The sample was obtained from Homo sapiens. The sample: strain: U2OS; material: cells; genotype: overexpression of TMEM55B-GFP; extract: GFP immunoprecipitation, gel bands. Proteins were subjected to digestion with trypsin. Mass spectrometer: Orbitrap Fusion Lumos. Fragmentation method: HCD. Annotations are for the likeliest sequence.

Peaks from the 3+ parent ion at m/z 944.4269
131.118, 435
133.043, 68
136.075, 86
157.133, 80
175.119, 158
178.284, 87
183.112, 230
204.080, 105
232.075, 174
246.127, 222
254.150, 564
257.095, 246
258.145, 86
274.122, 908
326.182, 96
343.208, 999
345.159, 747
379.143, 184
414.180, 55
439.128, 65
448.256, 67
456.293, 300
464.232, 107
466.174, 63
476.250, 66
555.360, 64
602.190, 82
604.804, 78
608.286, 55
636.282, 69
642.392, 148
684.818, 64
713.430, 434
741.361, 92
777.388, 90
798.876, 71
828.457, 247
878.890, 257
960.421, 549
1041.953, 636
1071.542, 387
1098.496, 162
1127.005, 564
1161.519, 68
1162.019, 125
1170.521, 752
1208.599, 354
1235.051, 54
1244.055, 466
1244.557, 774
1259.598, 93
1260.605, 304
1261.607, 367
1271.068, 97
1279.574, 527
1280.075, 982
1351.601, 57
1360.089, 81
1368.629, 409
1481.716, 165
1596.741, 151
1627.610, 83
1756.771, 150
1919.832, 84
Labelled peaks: 175.119 -> y1 +R, 343.208 -> y3 +PA, 456.293 -> y4 +I, 555.360 -> y5 +V, 642.392 -> y6 +S, 713.430 -> y7 +A, 828.457 -> y8 +D, 1071.542 -> y10 +QD, 1208.599 -> y11 +H, 604.804 -> y11^2+, 1368.629 -> y12 +C[Carbamidomethyl], 684.818 -> y12^2+, 1481.716 -> y13 +I, 741.361 -> y13^2+, 1596.741 -> y14 +D, 798.876 -> y14^2+, 1756.771 -> y15 +C[Carbamidomethyl], 878.890 -> y15^2+, 1919.832 -> y16 +Y, 960.421 -> y16^2+, 1041.953 -> y17^2+ +Y, 1098.496 -> y18^2+ +L, 1127.005 -> y19^2+ +G, 1170.521 -> y20^2+ +S, 1244.055 -> y21^2+ +F, 1279.574 -> y22^2+ +A, 274.122 -> b2 +LC[Carbamidomethyl], 345.159 -> b3 +A, 636.282 -> b6 +FSG, 326.182 -> y3-NH3, 1351.601 -> y12-NH3, 1161.519 -> y20-H2O^2+, 1235.051 -> y21-H2O^2+, 1271.068 -> y22-NH3^2+, 246.127 -> a2, 608.286 -> a6, 204.080 -> C[Carbamidomethyl]A-CO internal, 232.075 -> C[Carbamidomethyl]A internal, 258.145 -> SGL internal, 379.143 -> C[Carbamidomethyl]AF internal, 439.128 -> YC[Carbamidomethyl]D internal, 466.174 -> C[Carbamidomethyl]AFS internal, 602.190 -> YYC[Carbamidomethyl]D internal, 133.043 -> imm C(cam), 136.075 -> imm Y, 1162.019 -> y20-H2O^2+ M+1, 1244.557 -> y21^2+ M+1, 1280.075 -> y22^2+ M+1
Rank 1: LC[Carbamidomethyl]AFSGLYYC[Carbamidomethyl]DIC[Carbamidomethyl]HQDDASVIPAR (99%)
Calculated monoisotopic mass: 2830.2513 Da | Matched intensity: 82% | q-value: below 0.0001 | Measured neutral mass: 2830.259 Da | Order not fixed by the main ion series: L1-C2, Q15-D16, P22-A23